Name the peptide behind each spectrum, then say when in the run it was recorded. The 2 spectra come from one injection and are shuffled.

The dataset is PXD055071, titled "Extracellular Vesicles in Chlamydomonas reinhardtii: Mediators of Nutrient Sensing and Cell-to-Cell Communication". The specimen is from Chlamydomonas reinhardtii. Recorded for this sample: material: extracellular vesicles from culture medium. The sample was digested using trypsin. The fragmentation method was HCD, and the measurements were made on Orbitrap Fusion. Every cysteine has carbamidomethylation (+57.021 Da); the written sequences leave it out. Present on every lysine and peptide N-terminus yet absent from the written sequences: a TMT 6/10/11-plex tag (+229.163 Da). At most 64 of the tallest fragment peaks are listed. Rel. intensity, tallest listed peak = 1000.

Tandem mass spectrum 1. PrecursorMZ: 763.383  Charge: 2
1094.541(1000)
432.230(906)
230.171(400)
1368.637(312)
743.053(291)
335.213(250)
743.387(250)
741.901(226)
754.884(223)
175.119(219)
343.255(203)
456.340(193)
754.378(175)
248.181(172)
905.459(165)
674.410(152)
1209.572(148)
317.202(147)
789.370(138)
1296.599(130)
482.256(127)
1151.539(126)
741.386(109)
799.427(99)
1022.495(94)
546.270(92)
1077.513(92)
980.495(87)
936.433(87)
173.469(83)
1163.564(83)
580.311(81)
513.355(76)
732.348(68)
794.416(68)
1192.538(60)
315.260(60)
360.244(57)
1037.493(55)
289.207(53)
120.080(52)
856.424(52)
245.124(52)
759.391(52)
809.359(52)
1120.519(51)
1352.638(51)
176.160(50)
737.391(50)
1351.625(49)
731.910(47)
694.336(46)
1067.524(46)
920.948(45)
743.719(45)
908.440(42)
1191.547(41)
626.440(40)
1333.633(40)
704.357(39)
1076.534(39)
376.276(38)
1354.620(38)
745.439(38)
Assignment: SN[+0.9840]NWGFTNLSR, very strong
Marked peaks:
1094.541(1000) y9
432.230(906) b2
230.171(400) intact tag
1368.637(312) ?
743.053(291) ?
335.213(250) ?
743.387(250) ?
741.901(226) ?
754.884(223) p-NH3(2+)
175.119(219) y1
343.255(203) ?
456.340(193) ?
754.378(175) p-H2O(2+)
248.181(172) ?
905.459(165) ?
674.410(152) ?
1209.572(148) y10
317.202(147) b1
789.370(138) b5
1296.599(130) ?
482.256(127) ?
1151.539(126) b8
741.386(109) ?
799.427(99) ?
1022.495(94) ?
546.270(92) b3
1077.513(92) y9-NH3
980.495(87) y8
936.433(87) b6
173.469(83) ?
1163.564(83) ?
580.311(81) ?
513.355(76) ?
732.348(68) b4
794.416(68) y7
1192.538(60) y10-NH3
315.260(60) ?
360.244(57) ?
1037.493(55) b7
289.207(53) a1
120.080(52) Imm-F
856.424(52) ?
245.124(52) y2-NH3
759.391(52) ?
809.359(52) ?
1120.519(51) ?
1352.638(51) b10+i
176.160(50) ?
737.391(50) y6
1351.625(49) b10
731.910(47) ?
694.336(46) ?
1067.524(46) ?
920.948(45) ?
743.719(45) ?
908.440(42) a6
1191.547(41) y10-H2O
626.440(40) ?
1333.633(40) b10-H2O
704.357(39) a4
1076.534(39) y9-H2O
376.276(38) ?
1354.620(38) ?
745.439(38) ?
Retention time: 22.5 min

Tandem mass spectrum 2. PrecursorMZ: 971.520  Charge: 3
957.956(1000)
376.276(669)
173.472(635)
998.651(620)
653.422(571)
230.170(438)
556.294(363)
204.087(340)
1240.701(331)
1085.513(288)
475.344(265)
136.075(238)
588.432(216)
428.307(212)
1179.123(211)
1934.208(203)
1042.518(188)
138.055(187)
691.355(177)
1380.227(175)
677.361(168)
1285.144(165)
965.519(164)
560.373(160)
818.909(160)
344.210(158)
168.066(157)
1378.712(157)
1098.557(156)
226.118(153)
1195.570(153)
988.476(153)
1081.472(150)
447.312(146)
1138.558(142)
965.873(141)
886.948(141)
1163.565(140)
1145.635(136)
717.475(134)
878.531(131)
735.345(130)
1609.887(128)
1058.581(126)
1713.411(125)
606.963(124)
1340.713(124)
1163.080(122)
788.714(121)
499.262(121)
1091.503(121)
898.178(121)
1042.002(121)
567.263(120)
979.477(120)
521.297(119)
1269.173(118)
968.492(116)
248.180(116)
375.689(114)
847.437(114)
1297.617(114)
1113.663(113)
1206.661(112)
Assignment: NPN[+0.9840]GPREDTGLPSAYDPAIELVK, very strong
Marked peaks:
957.956(1000) b16(2+)
376.276(669) y1
173.472(635) ?
998.651(620) y7
653.422(571) ?
230.170(438) intact tag
556.294(363) b3
204.087(340) ?
1240.701(331) ?
1085.513(288) ?
475.344(265) y2
136.075(238) Imm-Y
588.432(216) y3
428.307(212) ?
1179.123(211) y20(2+)
1934.208(203) ?
1042.518(188) ?
138.055(187) ?
691.355(177) b11(2+)
1380.227(175) ?
677.361(168) ?
1285.144(165) ?
965.519(164) p-H2O(3+)
560.373(160) ?
818.909(160) b14(2+)
344.210(158) b1
168.066(157) ?
1378.712(157) ?
1098.557(156) b19(2+)
226.118(153) ?
1195.570(153) ?
988.476(153) ?
1081.472(150) ?
447.312(146) ?
1138.558(142) ?
965.873(141) ?
886.948(141) ?
1163.565(140) ?
1145.635(136) ?
717.475(134) y4
878.531(131) ?
735.345(130) ?
1609.887(128) ?
1058.581(126) ?
1713.411(125) ?
606.963(124) ?
1340.713(124) ?
1163.080(122) b20(2+)
788.714(121) ?
499.262(121) ?
1091.503(121) ?
898.178(121) ?
1042.002(121) b18(2+)
567.263(120) ?
979.477(120) ?
521.297(119) ?
1269.173(118) ?
968.492(116) ?
248.180(116) ?
375.689(114) ?
847.437(114) ?
1297.617(114) ?
1113.663(113) y8
1206.661(112) ?
Retention time: 29.3 min